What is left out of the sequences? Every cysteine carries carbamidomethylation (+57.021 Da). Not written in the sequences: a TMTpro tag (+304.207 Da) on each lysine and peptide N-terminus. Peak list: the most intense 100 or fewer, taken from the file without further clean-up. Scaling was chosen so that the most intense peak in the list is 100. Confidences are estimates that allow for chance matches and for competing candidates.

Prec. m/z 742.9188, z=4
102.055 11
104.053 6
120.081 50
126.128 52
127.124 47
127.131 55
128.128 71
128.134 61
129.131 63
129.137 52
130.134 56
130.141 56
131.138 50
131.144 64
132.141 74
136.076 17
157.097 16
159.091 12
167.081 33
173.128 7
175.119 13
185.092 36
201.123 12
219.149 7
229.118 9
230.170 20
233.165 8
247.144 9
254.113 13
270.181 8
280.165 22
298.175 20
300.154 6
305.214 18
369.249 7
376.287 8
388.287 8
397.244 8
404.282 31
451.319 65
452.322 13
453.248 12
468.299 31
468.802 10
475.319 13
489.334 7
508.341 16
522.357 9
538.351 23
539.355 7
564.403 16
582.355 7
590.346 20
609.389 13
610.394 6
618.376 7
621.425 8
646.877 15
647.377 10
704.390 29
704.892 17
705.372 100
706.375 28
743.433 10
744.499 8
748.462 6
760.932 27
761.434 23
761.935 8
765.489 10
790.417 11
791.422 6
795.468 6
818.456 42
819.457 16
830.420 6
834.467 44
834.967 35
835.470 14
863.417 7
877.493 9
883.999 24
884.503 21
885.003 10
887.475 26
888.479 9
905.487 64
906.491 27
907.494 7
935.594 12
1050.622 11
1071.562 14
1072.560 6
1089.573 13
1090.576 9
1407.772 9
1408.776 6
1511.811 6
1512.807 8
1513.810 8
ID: VADDLSPSIVFIDEIDAVGTKR, 0.99
PTMs: only the fixed ones | Molecular formula: C120[13C]14H220N28[15N]4O42 | Precursor error: +1.6 ppm | Matched intensity: 83% | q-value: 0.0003 | Stretches of unproven order: P7-S8, A17-V18, G19-K21
Ion assignments: 102.055 [E immonium], 120.081 [F immonium], 126.128 [tag reporter], 127.124 [tag reporter], 127.131 [tag reporter], 128.128 [tag reporter], 128.134 [tag reporter], 129.131 [tag reporter], 129.137 [tag reporter], 130.134 [tag reporter], 130.141 [tag reporter], 131.138 [tag reporter], 131.144 [tag reporter], 132.141 [tag reporter], 157.097 [int. VG], 167.081 [int. SP-H2O], 173.128 [int. LS-CO], 175.119 [y1], 185.092 [int. SP], 201.123 [int. LS], 219.149 [int. VF-CO], 229.118 [int. DL], 247.144 [int. VF], 280.165 [int. LSP-H2O], 298.175 [int. LSP], 300.154 [int. IDA], 305.214 [intact tag], 376.287 [a1], 397.244 [int. PSIV], 404.282 [b1], 468.299 [y6^2+], 468.802 [y6^2+ 13C], 475.319 [b2], 582.355 [y8^2+], 590.346 [b3], 646.877 [y9^2+], 647.377 [y9^2+ 13C], 704.390 [y10^2+], 704.892 [y10^2+ 13C], 705.372 [b4], 706.375 [b4 13C], 748.462 [y4-NH3], 760.932 [y11^2+], 761.434 [y11^2+ 13C], 761.935 [y11^2+ 13C2], 765.489 [y4], 818.456 [b5], 819.457 [b5 13C], 834.467 [y12^2+], 834.967 [y12^2+ 13C], 835.470 [y12^2+ 13C2], 877.493 [a6], 883.999 [y13^2+], 884.503 [y13^2+ 13C], 885.003 [y13^2+ 13C2], 887.475 [b6-H2O], 888.479 [b6-H2O 13C], 905.487 [b6], 906.491 [b6 13C], 907.494 [b6 13C2], 935.594 [y6], 1050.622 [y7], 1071.562 [b8-H2O], 1072.560 [b8-H2O 13C], 1089.573 [b8], 1090.576 [b8 13C], 1407.772 [y10], 1408.776 [y10 13C]

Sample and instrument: The sample is from Arabidopsis thaliana. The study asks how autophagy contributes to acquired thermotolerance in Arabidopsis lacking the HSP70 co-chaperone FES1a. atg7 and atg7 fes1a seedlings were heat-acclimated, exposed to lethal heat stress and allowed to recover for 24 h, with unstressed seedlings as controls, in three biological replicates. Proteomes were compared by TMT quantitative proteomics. Digested with trypsin. Acquisition details: instrument Q Exactive HF, fragmentation HCD.